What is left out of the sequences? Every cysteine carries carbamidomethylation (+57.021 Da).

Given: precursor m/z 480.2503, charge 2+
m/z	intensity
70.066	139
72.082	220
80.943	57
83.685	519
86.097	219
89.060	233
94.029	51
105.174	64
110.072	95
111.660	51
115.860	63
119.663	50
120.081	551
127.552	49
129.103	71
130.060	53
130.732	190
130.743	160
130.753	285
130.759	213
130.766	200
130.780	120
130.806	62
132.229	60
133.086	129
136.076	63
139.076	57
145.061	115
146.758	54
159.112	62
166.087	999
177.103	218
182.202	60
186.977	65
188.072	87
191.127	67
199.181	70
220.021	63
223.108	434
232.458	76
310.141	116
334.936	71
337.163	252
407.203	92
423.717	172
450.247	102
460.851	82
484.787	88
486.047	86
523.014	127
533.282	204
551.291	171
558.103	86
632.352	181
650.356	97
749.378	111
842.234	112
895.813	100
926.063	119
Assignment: AQHLTVSGF, probability 0.99
Mods: none; Molecular formula: C43H66N12O13; Mass error: -1.2 ppm; Intensity explained: 42%; Bonds covered: 6 of 8; Protein: Serine/threonine-protein kinase greatwall (MASTL, Q96GX5); Location: 869-877
Assignments:
- 72.08: immonium V
- 86.10: immonium L/I
- 110.07: immonium H
- 120.08: immonium F
- 145.06: internal-SG
- 166.09: y1
- 223.11: y2
- 310.14: y3
- 337.16: b3
- 450.25: b4
- 533.28: b5-H2O
- 551.29: b5
- 632.35: b6-H2O

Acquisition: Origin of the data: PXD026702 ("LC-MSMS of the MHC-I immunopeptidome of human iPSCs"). Organism of origin: Homo sapiens. No protease step here; the peptides were measured undigested. What were the spectra measured on? Q Exactive HF.